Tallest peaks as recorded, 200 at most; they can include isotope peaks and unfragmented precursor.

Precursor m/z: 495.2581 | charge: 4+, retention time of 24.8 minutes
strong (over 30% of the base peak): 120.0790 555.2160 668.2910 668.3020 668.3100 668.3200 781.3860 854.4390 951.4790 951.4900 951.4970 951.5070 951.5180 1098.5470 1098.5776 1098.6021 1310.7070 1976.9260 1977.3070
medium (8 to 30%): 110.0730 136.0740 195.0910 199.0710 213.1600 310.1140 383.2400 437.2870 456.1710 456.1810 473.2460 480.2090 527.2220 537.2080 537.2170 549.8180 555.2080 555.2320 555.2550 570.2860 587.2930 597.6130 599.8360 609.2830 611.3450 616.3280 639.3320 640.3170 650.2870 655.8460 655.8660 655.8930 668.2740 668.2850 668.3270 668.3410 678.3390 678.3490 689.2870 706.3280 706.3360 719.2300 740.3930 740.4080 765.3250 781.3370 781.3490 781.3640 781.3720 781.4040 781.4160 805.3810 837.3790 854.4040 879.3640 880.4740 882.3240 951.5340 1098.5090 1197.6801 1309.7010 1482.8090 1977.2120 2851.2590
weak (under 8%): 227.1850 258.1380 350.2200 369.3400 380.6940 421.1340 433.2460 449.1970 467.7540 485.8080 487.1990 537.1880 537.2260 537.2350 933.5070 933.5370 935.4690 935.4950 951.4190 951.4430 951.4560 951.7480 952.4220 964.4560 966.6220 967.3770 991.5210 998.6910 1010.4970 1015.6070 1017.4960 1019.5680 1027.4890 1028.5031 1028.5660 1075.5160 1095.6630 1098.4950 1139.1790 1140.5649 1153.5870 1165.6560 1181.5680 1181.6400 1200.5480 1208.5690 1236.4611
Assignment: DHGSTGILVFPNEDLHVK [0.99]
Mods: none | Calculated monoisotopic mass: 1976.9956 Da | Error: +3.9 ppm | Bonds covered: 10 of 17 | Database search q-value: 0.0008 | Species: Homo sapiens | Stretches of unproven order: D1-G3, S4-G6, D14-L15, H16-K18
Ion assignments:
* 110.0730 = Imm-H
* 120.0790 = Imm-F
* 310.1140 = b3
* 350.2200 = int. LHV
* 383.2400 = y3
* 456.1710 = int. PNED
* 527.2220 = a6
* 537.2080 = b6-H2O
* 555.2160 = b6
* 611.3450 = y5
* 650.2870 = b7-H2O
* 655.8660 = y11^2+
* 668.3020 = b7
* 740.3930 = y6
* 781.3860 = b8
* 854.4390 = y7
* 951.4900 = y8
* 1098.5470 = y9
* 1310.7070 = y11

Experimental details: Sampled organism(s): Homo sapiens. Sample conditions: run type: fraction series; strain: IHW09075; material: HLA-homozygous B lymphoblastoid cells; medium: RPMI with 15% fetal bovine serum and sodium pyruvate; extract: HLA-DQ-bound peptides (SPVL3 antibody affinity eluate); fraction: RP-HPLC fraction 22. The workflow contained no protease digestion step. These spectra were measured on TripleTOF 5600.